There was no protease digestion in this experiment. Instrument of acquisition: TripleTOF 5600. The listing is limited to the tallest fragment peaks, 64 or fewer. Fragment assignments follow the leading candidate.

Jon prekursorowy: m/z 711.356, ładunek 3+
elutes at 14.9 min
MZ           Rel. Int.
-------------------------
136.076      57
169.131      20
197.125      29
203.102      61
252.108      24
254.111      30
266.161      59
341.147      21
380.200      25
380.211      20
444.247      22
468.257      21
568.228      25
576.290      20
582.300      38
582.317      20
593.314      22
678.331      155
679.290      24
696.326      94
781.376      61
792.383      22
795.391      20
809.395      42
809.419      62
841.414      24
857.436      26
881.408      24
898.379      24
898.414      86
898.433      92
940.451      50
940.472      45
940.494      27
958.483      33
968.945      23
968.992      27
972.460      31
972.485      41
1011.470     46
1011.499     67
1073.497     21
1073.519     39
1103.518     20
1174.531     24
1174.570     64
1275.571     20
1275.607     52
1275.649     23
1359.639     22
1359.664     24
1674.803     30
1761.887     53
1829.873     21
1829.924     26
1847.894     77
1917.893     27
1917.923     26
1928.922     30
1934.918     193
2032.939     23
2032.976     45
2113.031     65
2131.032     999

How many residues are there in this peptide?
Residue count: 20.

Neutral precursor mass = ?
Neutral mass = 3 × (m/z − 1.00728) = 2131.046 Da.

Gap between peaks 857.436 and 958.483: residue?
The interval measures 101.047 and matches threonine (T), residue mass 101.048.

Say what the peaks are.
y_2	203.10
y_4	468.26
y_5	582.30
y_7	795.39
y_8	898.41
y_9	1011.50
y_10	1174.57
y_11	1275.61
y_14++	781.38
y_15	1674.80
y_16	1761.89
y_19	2032.98
y_19+++	678.33
b_2	197.13
b_9	857.44
b_10	958.48
y_18-H2O	1917.92
b_10-H2O	940.47
b_11-H2O	1103.52
a_2	169.13
internal NHK	380.20
imm Y	136.08

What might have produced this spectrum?
VPSSSLGTQTYICNVNHKPS (prob. 98%)